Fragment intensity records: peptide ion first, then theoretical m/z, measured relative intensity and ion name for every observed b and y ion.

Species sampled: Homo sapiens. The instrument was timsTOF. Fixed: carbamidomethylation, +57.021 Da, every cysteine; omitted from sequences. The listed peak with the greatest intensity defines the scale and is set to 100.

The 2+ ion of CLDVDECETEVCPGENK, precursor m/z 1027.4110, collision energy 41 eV
261.156 / 26 [y2], 389.149 / 81 [b3], 390.198 / 47 [y3], 447.220 / 36 [y4], 488.217 / 95 [b4], 544.273 / 100 [y5], 603.244 / 73 [b5], 704.303 / 59 [y6],
732.287 / 45 [b6], 803.372 / 80 [y7], 892.318 / 39 [b7], 932.414 / 23 [y8], 1021.360 / 65 [b8], 1033.462 / 58 [y9], 1162.505 / 38 [y10], 1251.450 / 25 [b10],
1322.535 / 24 [y11], 1350.519 / 24 [b11], 1451.578 / 41 [y12], 1510.549 / 38 [b12], 1566.605 / 34 [y13], 1665.673 / 41 [y14]

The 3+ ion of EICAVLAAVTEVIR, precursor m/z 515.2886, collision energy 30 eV
387.271 / 100 [y3], 403.165 / 70 [b3], 474.202 / 62 [b4], 516.314 / 88 [y4], 573.270 / 65 [b5], 617.362 / 29 [y5], 716.430 / 91 [y6], 757.391 / 65 [b7],
787.467 / 90 [y7], 828.428 / 38 [b8], 858.504 / 62 [y8], 971.588 / 43 [y9]

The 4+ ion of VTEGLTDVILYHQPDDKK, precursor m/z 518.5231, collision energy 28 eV
387.187 / 50 [b4], 390.235 / 43 [y3], 434.220 / 49 [y7²⁺], 500.271 / 83 [b5], 515.751 / 50 [y8²⁺], 572.293 / 92 [y9²⁺], 602.314 / 32 [y5], 628.835 / 71 [y10²⁺],
678.370 / 80 [y11²⁺], 716.346 / 49 [b7], 735.883 / 100 [y12²⁺], 786.407 / 48 [y13²⁺], 867.432 / 38 [y7], 1030.495 / 45 [y8]

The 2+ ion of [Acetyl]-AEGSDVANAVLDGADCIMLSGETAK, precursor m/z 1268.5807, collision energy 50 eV
218.150 / 29 [y2], 319.198 / 31 [y3], 448.240 / 32 [y4], 502.178 / 71 [b5], 505.262 / 100 [y5], 592.294 / 44 [y6], 601.246 / 25 [b6], 672.284 / 33 [b7],
705.378 / 49 [y7], 786.326 / 18 [b8], 836.418 / 26 [y8], 857.364 / 26 [b9], 949.502 / 20 [y9], 956.432 / 76 [b10], 1069.516 / 26 [b11], 1109.533 / 19 [y10],
1184.543 / 41 [b12], 1224.560 / 18 [y11], 1241.564 / 18 [b13], 1295.597 / 26 [y12], 1312.602 / 28 [b14], 1352.618 / 16 [y13], 1427.629 / 36 [b15], 1467.645 / 23 [y14],
1580.729 / 12 [y15], 1679.798 / 26 [y16]

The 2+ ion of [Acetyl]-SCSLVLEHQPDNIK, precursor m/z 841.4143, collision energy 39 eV
260.197 / 100 [y2], 377.113 / 82 [b3], 490.197 / 44 [b4], 586.320 / 22 [y5], 589.265 / 44 [b5], 714.378 / 54 [y6], 831.392 / 44 [b7], 851.437 / 29 [y7],
968.451 / 24 [b8], 980.480 / 27 [y8], 1093.564 / 39 [y9], 1192.632 / 73 [y10], 1305.716 / 84 [y11], 1535.716 / 30 [b13]

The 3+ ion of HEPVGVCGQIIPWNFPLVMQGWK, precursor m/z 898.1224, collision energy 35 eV
390.179 / 32 [b7²⁺], 390.214 / 20 [y3], 463.230 / 8 [b4], 482.719 / 28 [b9²⁺], 518.272 / 8 [y4], 539.261 / 30 [b10²⁺], 553.297 / 20 [y9²⁺], 595.803 / 40 [b11²⁺],
619.320 / 18 [b6], 644.329 / 23 [b12²⁺], 649.313 / 16 [y5], 703.358 / 23 [y11²⁺], 737.369 / 11 [b13²⁺], 748.381 / 9 [y6], 751.884 / 100 [y12²⁺], 779.350 / 13 [b7],
794.390 / 23 [b14²⁺], 808.426 / 23 [y13²⁺], 836.372 / 8 [b8], 861.465 / 20 [y7], 867.925 / 25 [b15²⁺], 957.508 / 15 [y16²⁺], 958.518 / 19 [y8], 964.431 / 47 [b9],
972.993 / 7 [b17²⁺], 1022.527 / 17 [b18²⁺], 1037.524 / 6 [y17²⁺], 1077.515 / 33 [b10], 1088.047 / 17 [b19²⁺], 1105.586 / 19 [y9], 1115.569 / 11 [y19²⁺], 1152.077 / 8 [b20²⁺],
1180.588 / 8 [b21²⁺], 1190.599 / 33 [b11], 1213.629 / 11 [y21²⁺], 1219.629 / 10 [y10], 1287.651 / 11 [b12], 1405.708 / 9 [y11], 1473.731 / 7 [b13], 1502.761 / 24 [y12],
1587.774 / 9 [b14], 1615.845 / 15 [y13]

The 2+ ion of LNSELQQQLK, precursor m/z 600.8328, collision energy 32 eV
228.134 / 83 [b2], 260.197 / 43 [y2], 315.166 / 83 [b3], 388.255 / 20 [y3], 444.209 / 33 [b4], 516.314 / 100 [y4], 557.293 / 20 [b5], 644.373 / 54 [y5],
685.352 / 25 [b6], 757.457 / 59 [y6], 813.410 / 26 [b7], 886.499 / 27 [y7], 941.469 / 41 [b8], 973.531 / 58 [y8], 1054.553 / 23 [b9], 1087.574 / 18 [y9]

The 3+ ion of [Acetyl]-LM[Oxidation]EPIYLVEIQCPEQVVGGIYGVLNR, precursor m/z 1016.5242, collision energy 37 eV
402.246 / 33 [y3], 501.314 / 17 [y4], 558.336 / 21 [y5], 721.399 / 35 [y6], 750.912 / 14 [y14²⁺], 805.380 / 15 [b6], 830.927 / 20 [y15²⁺], 834.483 / 47 [y7],
891.505 / 11 [y8], 948.526 / 34 [y9], 951.499 / 27 [y17²⁺], 1017.533 / 100 [b8], 1047.595 / 41 [y10], 1146.663 / 9 [y11], 1260.170 / 12 [y22²⁺], 1373.218 / 24 [y24²⁺]